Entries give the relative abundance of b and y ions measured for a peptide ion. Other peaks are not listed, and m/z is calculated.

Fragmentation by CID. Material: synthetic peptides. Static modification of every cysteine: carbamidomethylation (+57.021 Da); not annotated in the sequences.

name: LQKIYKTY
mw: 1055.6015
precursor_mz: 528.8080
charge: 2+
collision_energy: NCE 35
MZ: [182.081, 242.150, 283.129, 370.245, 387.747, 408.237, 411.224, 438.271, 472.266, 483.329, 574.287, 646.392, 687.371, 774.487, 815.466, 875.535, 943.525]
int: [13, 50, 27, 12, 9, 22, 18, 63, 11, 42, 32, 22, 42, 42, 100, 12, 3]
assignment: ["y1", "b2", "y2", "b3", "b6++", "y6++", "y3", "b7++", "y7++", "b4", "y4", "b5", "y5", "b6", "y6", "b7", "y7"]

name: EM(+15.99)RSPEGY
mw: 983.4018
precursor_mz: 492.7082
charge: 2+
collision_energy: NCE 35
MZ: [182.081, 239.103, 277.085, 373.661, 402.171, 428.187, 433.186, 465.198, 520.218, 552.230, 708.331, 746.314, 803.335, 855.367]
int: [55, 100, 2, 17, 29, 2, 5, 50, 10, 5, 12, 26, 12, 7]
assignment: ["y1", "y2", "b2", "b6++", "b7++", "y7++", "b3", "y4", "b4", "y5", "y6", "b6", "b7", "y7"]

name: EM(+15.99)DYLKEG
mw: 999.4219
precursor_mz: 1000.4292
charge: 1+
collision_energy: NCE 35
MZ: [333.177, 392.112, 446.261, 555.176, 609.324, 668.260, 724.351, 796.355, 871.387, 925.397]
int: [17, 4, 26, 7, 29, 97, 33, 12, 16, 100]
assignment: ["y3", "b3", "y4", "b4", "y5", "b5", "y6", "b6", "y7", "b7"]

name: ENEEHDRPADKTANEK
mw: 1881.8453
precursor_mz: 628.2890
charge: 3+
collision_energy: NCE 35
MZ: [345.693, 461.235, 487.251, 502.178, 562.283, 565.302, 597.245, 622.815, 690.378, 691.345, 747.334, 754.264, 755.866, 805.405, 820.387, 868.877]
int: [21, 21, 21, 7, 21, 29, 36, 100, 29, 93, 21, 14, 29, 14, 43, 50]
assignment: ["y6++", "y4", "y9++", "b4", "y5", "y10++", "b10++", "y11++", "y6", "y12++", "b13++", "b6", "y13++", "y7", "y14++", "b15++"]